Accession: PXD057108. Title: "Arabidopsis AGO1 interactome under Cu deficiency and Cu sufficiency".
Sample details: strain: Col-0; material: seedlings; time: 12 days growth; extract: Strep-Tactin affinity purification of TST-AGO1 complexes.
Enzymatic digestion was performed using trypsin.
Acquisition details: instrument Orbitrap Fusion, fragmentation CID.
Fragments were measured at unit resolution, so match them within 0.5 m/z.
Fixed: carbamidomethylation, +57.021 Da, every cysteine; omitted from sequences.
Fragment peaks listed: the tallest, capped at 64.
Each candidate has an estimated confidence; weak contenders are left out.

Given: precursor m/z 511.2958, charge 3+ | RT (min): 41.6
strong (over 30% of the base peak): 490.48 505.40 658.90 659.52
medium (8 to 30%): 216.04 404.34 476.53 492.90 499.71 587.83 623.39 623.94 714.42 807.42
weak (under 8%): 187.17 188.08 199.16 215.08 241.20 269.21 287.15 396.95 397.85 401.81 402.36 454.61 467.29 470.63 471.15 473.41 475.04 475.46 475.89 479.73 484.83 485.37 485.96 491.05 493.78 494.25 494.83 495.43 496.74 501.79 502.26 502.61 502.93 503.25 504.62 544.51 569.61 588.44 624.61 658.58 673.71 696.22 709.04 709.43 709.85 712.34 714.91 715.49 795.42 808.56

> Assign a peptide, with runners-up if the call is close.
NTAASVGEITLKVTK (confidence 99%)

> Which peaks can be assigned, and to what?
475.46: y4+; 588.44: y5+; 401.81: y7++; 587.83: y11++; 623.39: y12++; 658.90: y13++; 709.43: y14++; 216.04: b2+; 287.15: b3+; 188.08: a2+; 505.40: parent-H2O+++

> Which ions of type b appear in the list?
b2 and b3.

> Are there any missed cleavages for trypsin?
Yes, 1: after K12.

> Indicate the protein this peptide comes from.
Oxygen-evolving enhancer protein 1-1, chloroplastic (PSBO1, P23321), residues 277 to 291.